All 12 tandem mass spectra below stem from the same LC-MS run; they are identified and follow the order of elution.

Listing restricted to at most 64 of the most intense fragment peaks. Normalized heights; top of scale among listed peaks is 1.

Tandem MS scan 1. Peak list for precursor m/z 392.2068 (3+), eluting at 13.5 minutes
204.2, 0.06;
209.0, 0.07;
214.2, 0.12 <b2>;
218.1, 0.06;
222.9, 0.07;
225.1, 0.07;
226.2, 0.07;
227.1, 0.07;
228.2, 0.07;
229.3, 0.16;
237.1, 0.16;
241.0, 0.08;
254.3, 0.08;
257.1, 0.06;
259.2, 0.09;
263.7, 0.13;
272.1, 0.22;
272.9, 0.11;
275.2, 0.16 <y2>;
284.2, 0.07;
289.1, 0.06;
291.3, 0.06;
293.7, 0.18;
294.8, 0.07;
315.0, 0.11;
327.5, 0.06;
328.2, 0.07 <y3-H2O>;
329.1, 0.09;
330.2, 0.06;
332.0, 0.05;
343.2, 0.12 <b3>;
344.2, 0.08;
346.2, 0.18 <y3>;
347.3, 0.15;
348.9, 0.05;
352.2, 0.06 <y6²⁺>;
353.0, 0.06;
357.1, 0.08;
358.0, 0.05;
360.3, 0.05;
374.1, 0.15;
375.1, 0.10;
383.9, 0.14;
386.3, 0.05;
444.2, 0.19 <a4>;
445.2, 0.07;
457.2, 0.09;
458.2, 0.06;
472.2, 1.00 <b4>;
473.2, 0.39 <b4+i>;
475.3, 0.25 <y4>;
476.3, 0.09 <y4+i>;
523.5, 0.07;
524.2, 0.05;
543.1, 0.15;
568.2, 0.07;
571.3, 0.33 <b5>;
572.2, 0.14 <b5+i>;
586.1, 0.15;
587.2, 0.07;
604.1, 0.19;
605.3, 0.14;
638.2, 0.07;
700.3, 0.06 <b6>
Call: GREEVEEAKK
Confidence: 0.99
Monoisotopic mass: 1173.5990 Da; Share of listed intensity explained: 41%; Bond coverage: 7 of 9; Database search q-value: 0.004

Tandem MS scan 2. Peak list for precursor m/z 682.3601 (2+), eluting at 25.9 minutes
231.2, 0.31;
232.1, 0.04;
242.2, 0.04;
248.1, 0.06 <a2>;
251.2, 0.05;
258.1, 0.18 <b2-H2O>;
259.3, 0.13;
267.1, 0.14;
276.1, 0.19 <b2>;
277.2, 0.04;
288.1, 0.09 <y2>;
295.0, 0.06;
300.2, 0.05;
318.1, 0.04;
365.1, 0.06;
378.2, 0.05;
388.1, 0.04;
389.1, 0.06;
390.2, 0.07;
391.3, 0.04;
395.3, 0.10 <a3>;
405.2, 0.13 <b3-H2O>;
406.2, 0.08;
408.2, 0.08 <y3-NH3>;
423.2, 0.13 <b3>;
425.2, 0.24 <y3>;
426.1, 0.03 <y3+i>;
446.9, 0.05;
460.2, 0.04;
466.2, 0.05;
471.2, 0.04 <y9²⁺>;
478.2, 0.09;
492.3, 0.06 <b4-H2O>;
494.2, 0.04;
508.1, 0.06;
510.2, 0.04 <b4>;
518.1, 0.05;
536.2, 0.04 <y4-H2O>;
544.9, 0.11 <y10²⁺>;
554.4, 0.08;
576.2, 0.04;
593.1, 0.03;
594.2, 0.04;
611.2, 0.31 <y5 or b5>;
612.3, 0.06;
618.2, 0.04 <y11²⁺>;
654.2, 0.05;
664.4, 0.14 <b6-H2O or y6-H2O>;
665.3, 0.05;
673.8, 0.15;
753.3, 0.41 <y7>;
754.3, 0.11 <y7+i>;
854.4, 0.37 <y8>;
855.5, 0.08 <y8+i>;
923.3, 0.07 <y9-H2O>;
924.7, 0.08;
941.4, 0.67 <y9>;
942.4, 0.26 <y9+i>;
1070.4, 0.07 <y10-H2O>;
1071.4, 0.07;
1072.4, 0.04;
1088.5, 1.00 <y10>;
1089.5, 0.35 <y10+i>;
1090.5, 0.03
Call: KFFSTAAGEHLR
Confidence: 0.99
Monoisotopic mass: 1362.7044 Da; Share of listed intensity explained: 69%; Bond coverage: 7 of 11; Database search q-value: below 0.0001

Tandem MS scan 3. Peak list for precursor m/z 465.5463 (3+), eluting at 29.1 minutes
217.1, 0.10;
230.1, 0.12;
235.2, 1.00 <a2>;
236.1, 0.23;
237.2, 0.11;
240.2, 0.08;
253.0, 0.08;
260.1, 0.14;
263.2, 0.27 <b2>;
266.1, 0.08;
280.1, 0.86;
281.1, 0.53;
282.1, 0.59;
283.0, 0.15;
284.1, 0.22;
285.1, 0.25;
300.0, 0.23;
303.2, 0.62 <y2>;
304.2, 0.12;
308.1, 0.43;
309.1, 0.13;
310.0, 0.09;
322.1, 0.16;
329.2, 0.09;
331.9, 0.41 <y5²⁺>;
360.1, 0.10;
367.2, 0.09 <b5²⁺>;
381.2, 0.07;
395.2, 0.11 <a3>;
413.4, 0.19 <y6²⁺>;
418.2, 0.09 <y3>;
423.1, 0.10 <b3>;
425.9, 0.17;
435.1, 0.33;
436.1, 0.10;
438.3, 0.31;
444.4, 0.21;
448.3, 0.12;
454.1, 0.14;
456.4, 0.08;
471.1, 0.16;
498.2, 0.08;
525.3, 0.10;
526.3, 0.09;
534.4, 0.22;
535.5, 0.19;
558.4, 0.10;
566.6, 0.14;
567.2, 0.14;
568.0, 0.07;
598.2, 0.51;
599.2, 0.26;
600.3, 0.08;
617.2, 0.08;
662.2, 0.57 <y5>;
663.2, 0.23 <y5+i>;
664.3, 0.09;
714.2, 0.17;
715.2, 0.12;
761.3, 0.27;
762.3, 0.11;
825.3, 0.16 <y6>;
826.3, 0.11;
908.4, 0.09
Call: YVC[Carbamidomethyl]FYPM[Oxidation]DKR
Confidence: 0.99
Monoisotopic mass: 1393.6159 Da; Share of listed intensity explained: 29%; Bond coverage: 6 of 9; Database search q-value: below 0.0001

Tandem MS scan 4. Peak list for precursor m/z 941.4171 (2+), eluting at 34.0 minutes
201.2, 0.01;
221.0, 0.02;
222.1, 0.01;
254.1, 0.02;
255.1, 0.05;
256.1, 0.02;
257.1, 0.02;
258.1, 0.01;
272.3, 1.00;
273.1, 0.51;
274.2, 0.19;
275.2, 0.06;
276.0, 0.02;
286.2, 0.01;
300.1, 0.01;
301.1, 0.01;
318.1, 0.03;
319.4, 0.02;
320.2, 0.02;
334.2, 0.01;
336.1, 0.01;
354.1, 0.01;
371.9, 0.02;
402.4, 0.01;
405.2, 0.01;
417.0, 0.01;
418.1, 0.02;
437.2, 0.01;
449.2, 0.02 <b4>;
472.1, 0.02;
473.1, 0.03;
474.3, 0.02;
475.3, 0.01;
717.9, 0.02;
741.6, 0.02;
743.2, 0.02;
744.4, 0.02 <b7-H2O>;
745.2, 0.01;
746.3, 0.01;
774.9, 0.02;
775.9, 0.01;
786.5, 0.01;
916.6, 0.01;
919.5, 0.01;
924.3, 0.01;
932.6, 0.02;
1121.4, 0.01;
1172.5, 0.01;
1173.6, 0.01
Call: YGLDPSEDETLEQEEK
Confidence: 0.90
Monoisotopic mass: 1880.8163 Da; Share of listed intensity explained: 2%; Bond coverage: 1 of 15; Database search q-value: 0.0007

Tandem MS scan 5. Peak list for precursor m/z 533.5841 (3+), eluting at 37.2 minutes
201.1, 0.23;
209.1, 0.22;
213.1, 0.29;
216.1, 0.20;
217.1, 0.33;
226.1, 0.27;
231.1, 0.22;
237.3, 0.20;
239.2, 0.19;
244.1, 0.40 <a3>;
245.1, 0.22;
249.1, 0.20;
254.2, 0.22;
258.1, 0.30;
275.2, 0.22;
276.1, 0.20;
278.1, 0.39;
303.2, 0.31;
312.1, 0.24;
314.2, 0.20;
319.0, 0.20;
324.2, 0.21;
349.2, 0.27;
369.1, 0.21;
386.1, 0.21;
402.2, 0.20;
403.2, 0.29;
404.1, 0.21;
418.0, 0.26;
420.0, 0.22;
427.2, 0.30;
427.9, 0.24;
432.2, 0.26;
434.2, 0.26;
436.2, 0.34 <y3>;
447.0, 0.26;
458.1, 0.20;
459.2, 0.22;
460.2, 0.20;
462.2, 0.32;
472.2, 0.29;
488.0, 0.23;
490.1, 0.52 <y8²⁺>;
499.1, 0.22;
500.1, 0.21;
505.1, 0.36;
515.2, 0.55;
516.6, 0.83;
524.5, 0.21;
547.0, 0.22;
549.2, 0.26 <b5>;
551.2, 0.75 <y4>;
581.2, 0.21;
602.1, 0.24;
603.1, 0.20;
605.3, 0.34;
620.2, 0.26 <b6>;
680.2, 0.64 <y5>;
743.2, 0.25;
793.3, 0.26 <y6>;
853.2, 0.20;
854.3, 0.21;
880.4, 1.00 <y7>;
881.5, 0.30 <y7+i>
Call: ASIYNAVSLEDC[Carbamidomethyl]EK
Confidence: 0.99
Monoisotopic mass: 1597.7294 Da; Share of listed intensity explained: 25%; Bond coverage: 7 of 13; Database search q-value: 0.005

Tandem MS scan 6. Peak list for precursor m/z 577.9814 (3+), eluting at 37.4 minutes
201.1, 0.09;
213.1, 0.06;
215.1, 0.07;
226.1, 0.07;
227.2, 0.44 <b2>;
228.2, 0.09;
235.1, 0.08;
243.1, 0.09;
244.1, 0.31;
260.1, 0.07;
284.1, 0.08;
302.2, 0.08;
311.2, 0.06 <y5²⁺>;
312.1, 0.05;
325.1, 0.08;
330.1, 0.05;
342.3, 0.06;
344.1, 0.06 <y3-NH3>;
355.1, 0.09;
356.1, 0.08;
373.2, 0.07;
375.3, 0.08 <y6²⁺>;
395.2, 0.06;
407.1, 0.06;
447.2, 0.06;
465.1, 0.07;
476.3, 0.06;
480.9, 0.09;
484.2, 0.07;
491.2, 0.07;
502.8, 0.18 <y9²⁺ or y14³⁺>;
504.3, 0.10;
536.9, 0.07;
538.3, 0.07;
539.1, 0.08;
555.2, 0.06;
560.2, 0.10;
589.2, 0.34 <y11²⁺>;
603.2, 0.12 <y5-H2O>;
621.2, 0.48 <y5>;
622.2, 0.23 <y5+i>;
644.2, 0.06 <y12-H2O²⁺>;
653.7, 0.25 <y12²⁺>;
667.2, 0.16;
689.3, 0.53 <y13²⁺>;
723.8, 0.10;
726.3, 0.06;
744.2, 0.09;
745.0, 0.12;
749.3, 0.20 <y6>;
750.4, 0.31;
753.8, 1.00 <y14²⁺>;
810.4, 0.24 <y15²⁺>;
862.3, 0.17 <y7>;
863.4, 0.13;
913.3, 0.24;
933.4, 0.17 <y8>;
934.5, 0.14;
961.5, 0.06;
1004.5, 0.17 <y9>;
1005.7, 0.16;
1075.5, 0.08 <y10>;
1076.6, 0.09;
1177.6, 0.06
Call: LLEAETAAALKPYADR
Confidence: 0.99
Monoisotopic mass: 1730.9203 Da; Share of listed intensity explained: 53%; Bond coverage: 11 of 15; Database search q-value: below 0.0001

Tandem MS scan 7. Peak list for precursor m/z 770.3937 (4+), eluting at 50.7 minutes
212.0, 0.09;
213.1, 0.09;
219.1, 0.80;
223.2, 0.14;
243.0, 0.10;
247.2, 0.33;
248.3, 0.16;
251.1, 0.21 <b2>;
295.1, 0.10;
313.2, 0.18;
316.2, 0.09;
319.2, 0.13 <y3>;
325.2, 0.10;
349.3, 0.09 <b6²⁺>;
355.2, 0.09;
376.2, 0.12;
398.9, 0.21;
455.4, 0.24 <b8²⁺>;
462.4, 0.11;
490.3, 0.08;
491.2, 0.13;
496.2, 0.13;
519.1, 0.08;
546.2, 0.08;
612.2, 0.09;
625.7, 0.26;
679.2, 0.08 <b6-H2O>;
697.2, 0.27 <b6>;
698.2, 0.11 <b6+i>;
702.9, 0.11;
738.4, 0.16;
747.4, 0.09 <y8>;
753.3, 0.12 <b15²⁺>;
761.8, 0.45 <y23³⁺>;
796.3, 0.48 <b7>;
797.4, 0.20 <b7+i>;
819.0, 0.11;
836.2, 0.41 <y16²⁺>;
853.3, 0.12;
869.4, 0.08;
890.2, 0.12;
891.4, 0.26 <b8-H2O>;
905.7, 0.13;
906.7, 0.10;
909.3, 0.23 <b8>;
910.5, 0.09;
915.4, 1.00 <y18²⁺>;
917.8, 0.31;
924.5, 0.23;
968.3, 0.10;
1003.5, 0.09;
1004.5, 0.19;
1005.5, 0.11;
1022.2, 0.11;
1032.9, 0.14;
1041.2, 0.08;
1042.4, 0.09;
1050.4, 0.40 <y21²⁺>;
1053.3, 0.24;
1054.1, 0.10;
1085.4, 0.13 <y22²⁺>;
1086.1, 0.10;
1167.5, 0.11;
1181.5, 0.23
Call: HLPDSFVIAGNVGTPEAVRELENAGADATK
Confidence: 0.90
Monoisotopic mass: 3077.5418 Da; Share of listed intensity explained: 42%; Bond coverage: 10 of 29; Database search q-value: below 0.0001

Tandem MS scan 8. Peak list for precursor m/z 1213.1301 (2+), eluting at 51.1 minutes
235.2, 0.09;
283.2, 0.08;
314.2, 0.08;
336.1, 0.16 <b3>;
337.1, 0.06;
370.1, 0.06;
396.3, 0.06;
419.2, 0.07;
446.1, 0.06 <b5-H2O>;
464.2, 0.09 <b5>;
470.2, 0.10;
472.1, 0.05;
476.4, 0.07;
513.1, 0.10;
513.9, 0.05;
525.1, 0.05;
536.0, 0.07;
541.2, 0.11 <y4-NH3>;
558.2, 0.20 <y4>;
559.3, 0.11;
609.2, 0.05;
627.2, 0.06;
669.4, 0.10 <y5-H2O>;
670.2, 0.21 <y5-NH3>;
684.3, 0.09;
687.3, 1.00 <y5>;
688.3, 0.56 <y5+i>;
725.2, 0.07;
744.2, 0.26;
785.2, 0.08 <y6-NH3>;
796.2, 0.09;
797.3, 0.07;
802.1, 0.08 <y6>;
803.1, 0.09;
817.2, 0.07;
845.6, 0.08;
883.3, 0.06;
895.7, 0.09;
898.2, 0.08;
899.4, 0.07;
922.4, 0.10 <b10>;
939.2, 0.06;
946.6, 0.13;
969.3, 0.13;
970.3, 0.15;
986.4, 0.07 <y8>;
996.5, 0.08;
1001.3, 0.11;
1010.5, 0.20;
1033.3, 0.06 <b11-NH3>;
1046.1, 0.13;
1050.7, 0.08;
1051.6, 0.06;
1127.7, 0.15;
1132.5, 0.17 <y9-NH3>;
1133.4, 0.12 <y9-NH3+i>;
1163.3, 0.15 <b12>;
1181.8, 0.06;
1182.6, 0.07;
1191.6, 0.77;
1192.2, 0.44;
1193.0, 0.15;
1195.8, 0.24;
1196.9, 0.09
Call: TAYAGATTGQQLLYALDEQVRR
Confidence: 0.90
Monoisotopic mass: 2424.2397 Da; Share of listed intensity explained: 38%; Bond coverage: 8 of 21; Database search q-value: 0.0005

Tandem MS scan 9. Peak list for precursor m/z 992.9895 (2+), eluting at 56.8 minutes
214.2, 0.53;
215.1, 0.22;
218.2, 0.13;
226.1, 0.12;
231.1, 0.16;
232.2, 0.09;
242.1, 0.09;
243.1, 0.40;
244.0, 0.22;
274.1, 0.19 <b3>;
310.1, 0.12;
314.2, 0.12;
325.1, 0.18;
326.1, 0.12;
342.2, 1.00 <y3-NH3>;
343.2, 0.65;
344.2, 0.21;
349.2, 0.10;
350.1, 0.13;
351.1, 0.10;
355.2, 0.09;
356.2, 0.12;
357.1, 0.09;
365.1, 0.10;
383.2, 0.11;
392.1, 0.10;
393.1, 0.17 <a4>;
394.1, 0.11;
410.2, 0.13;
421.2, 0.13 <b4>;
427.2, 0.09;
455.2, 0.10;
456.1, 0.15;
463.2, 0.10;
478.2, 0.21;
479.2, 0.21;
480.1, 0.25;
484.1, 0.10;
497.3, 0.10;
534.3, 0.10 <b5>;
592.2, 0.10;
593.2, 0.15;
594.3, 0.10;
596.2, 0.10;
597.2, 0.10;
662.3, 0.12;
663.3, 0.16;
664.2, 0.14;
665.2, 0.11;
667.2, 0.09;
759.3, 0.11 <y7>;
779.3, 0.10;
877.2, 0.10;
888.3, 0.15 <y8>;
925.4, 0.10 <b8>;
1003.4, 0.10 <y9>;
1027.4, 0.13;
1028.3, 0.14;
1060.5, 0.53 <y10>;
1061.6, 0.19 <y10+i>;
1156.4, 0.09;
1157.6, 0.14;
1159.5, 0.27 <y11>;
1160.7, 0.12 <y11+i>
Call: AAMFLYEVGDESAIEALR
Confidence: 0.90
Monoisotopic mass: 1983.9612 Da; Share of listed intensity explained: 29%; Bond coverage: 8 of 17; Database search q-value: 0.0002

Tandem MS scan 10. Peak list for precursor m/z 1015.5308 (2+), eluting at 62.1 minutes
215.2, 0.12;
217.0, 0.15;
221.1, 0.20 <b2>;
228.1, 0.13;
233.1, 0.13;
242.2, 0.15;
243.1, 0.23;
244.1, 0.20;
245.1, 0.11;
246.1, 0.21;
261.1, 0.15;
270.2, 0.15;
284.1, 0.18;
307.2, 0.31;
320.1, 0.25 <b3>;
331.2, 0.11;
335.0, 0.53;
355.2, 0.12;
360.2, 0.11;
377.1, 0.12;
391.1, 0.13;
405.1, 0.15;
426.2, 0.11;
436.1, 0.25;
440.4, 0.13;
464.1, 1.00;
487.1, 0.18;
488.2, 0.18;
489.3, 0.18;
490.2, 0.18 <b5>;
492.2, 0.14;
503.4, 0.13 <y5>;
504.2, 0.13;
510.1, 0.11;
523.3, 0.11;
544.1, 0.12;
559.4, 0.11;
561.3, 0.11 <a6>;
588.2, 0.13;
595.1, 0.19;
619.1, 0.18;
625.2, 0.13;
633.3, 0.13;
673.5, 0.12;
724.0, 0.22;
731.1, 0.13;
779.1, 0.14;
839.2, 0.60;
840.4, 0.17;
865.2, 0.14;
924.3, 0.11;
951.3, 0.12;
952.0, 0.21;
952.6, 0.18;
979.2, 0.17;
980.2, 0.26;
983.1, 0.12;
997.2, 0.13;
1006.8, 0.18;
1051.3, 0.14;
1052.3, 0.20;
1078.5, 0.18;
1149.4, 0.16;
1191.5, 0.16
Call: YGVLGVEMETTALYTLAAK
Confidence: 0.90
Monoisotopic mass: 2029.0442 Da; Share of listed intensity explained: 7%; Bond coverage: 4 of 18; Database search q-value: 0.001

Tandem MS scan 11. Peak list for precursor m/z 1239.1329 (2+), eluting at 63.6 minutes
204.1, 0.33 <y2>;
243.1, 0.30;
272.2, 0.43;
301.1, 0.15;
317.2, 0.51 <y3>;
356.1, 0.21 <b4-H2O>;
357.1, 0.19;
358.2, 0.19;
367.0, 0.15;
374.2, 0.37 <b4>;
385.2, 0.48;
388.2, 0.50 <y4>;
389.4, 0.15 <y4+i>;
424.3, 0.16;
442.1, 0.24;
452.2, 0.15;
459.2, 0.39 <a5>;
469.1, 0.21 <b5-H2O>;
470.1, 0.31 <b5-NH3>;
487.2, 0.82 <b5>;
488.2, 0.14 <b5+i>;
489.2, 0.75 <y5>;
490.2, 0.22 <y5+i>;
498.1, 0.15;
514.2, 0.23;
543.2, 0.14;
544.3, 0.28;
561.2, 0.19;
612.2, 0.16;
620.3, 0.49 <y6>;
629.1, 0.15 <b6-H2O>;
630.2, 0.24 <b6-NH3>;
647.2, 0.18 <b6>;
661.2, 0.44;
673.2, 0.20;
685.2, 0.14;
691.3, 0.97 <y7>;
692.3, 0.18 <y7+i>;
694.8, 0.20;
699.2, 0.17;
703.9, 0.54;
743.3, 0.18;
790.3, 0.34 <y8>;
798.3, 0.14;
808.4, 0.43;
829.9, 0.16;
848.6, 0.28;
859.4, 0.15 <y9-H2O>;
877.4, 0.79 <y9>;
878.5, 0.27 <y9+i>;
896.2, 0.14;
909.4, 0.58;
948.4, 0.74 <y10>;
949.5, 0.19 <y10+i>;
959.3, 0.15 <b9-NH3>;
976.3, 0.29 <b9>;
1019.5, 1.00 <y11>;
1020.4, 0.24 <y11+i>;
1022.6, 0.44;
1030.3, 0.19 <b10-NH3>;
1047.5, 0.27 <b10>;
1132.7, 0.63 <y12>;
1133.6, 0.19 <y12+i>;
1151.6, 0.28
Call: ATSNIC[Carbamidomethyl]SNQALNALAASVAMTALGK
Confidence: 0.99
Monoisotopic mass: 2476.2414 Da; Share of listed intensity explained: 61%; Bond coverage: 16 of 24; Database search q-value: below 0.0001

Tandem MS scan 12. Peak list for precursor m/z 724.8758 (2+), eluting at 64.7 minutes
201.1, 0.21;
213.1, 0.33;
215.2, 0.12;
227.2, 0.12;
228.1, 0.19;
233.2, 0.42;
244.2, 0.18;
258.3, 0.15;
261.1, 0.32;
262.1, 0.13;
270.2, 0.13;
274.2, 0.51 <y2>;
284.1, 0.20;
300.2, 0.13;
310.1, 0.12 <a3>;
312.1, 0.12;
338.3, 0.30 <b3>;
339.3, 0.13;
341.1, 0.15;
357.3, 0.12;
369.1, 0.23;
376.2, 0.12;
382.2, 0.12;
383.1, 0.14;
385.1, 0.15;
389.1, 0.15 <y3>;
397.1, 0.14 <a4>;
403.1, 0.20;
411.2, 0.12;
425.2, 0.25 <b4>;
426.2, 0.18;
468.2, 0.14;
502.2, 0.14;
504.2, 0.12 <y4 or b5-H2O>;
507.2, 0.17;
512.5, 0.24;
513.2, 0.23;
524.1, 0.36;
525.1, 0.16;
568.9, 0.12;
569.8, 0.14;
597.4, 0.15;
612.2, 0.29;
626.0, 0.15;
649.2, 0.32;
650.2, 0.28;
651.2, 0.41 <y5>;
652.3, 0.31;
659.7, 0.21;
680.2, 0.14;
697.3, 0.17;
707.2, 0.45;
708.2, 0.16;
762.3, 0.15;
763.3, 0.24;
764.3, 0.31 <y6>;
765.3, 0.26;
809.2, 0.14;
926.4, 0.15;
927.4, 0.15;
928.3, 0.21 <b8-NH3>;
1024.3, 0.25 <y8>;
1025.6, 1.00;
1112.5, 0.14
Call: [Gln->pyro-Glu]-QILSPYIFDDVR
Confidence: 0.99
Monoisotopic mass: 1447.7347 Da; Share of listed intensity explained: 20%; Bond coverage: 6 of 11; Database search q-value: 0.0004

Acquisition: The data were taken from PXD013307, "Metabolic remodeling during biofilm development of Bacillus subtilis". Sample: Bacillus subtilis subsp. subtilis NCIB 3610 = ATCC 6051 = DSM 10. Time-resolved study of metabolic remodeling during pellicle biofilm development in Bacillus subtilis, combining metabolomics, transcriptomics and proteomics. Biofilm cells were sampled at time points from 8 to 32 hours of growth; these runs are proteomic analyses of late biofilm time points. Conditions of this sample: strain: NCIB 3610; material: pellicle biofilm cells; time: 32 h. Peptides were produced with trypsin as the protease. These are HCD spectra. Fragment masses are of low resolution, good to about 0.5 m/z.